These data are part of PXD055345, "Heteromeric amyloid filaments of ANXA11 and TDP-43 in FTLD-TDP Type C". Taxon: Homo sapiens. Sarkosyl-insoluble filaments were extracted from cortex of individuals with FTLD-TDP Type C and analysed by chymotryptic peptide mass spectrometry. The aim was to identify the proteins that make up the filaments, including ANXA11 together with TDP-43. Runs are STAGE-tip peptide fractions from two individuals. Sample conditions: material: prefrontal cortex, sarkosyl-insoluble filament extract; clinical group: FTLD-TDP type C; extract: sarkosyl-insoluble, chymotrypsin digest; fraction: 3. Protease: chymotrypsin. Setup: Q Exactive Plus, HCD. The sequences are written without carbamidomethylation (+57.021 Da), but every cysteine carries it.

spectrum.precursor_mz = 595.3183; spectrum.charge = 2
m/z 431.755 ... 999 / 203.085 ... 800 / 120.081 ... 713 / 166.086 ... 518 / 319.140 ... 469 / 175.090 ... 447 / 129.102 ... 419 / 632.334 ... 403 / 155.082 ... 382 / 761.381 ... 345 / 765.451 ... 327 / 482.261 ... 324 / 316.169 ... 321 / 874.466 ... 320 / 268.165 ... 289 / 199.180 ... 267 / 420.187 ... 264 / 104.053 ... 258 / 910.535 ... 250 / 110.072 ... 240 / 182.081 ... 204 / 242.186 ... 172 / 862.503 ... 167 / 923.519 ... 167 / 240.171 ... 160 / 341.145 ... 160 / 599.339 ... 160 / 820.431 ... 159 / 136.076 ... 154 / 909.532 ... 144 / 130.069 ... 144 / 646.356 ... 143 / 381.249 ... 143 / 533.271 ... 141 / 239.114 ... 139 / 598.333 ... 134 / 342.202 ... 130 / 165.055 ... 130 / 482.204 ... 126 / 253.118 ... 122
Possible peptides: {"MAIIDILTHY": "99%"}
Precursor mass error: +0.6 ppm
Matched intensity: 37%
Bond coverage: 8 of 9
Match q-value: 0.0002
Protein's organism: Homo sapiens
Order taken from the database: M1-A2
What each peak is:
m/z 182.081: y1
m/z 319.140: y2
m/z 420.187: y3
m/z 533.271: y4
m/z 646.356: y5
m/z 761.381: y6
m/z 874.466: y7
m/z 203.085: b2
m/z 316.169: b3
m/z 175.090: a2
m/z 342.202: int(IID)
m/z 104.053: Imm-M
m/z 110.072: Imm-H
m/z 136.076: Imm-Y